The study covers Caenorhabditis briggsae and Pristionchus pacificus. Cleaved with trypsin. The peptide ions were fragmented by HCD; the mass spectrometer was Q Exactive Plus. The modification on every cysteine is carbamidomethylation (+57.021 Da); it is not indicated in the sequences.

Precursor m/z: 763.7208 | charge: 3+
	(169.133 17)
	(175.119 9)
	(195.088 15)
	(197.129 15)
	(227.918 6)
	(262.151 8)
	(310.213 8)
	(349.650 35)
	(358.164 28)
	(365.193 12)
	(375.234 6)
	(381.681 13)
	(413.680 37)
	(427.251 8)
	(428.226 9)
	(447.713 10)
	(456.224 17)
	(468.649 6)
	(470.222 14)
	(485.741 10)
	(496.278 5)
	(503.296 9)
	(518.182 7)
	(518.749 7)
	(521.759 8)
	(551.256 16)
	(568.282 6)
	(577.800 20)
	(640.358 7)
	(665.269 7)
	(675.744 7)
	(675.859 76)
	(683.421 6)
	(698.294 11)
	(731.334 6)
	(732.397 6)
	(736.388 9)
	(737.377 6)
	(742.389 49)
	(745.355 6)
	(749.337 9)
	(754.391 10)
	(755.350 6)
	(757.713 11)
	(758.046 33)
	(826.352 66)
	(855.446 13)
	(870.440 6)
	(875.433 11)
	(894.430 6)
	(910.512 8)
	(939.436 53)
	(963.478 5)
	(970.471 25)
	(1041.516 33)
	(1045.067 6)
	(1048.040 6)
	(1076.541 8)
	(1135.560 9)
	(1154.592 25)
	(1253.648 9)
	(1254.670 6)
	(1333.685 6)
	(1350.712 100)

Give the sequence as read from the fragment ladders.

Since the precursor at m/z 763.7208 has charge 3+, its neutral mass is 2288.141 Da.

Reading the y ions from the C-terminus, with water plus a proton (19.018) as the start:
y1 175.119: +156.101 = R
y2 262.151: +87.032 = S
y3 375.234: +113.083 = L/I
y4 503.296: +128.062 = Q
y5 640.358: +137.062 = H
y6 754.391: +114.033 = N
y7 855.446: +101.055 = T
y8 970.471: +115.025 = D
y9 1041.516: +71.045 = A
y10 1154.592: +113.076 = L/I
y11 1253.648: +99.056 = V
y12 1350.712: +97.064 = P
Mass difference, last y ion to MH+: 938.44 = an unread stretch

From a start of one proton (1.007), the b ions read from the N-terminal end:
b2 195.088: +194.081 = a gap that may be G + H (this step gives no order)
b4 365.193: +170.105 = a gap that may be A + V, or G + L/I (this step gives no order)
b? 551.256: +186.063 = a gap that may be W, or A + D, or E + G (this step gives no order)
b? 698.294: +147.038 = M(+15.99)
b? 826.352: +128.058 = Q
b? 939.436: +113.084 = L/I
b? 1135.560: +196.124 = a gap that may be P + V (this step gives no order)

These steps get as far as {194.081}{170.105}{186.063}M(ox)QLPVLADTNHQLSR, leaving the gaps open. Leu and Ile weigh the same, so both are written L.

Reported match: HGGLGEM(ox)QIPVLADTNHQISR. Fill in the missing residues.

HG accounts for the 194.081 gap (calc. 194.080).
GL accounts for the 170.105 gap (calc. 170.106).
GE accounts for the 186.063 gap (calc. 186.064).
The peptide's calculated mass is 2288.133 Da.

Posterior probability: 0.99
Peak identities: int. PV-CO 169.133; y1 175.119; b2 195.088; int. PV 197.129; y2 262.151; int. IPV 310.213; b7++ 349.650; b4 365.193; y3 375.234; b8++ 413.680; y7++ 428.226; b9++ 470.222; y8++ 485.741; int. PVLAD 496.278; y4 503.296; b10++ 518.749; b6 551.256; b11++ 568.282; y10++ 577.800; y5 640.358; y12++ 675.859; b7 698.294; y13++ 732.397; y6-H2O 736.388; y6-NH3 737.377; parent-CH4SO+++ 742.389; y6 754.391; parent-H2O+++ 757.713; parent-NH3+++ 758.046; b8 826.352; y7 855.446; b9-CH4SO 875.433; b9 939.436; y8 970.471; y9 1041.516; y19++ 1048.040; y20++ 1076.541; b11 1135.560; y10 1154.592; y11 1253.648; y12-NH3 1333.685; y12 1350.712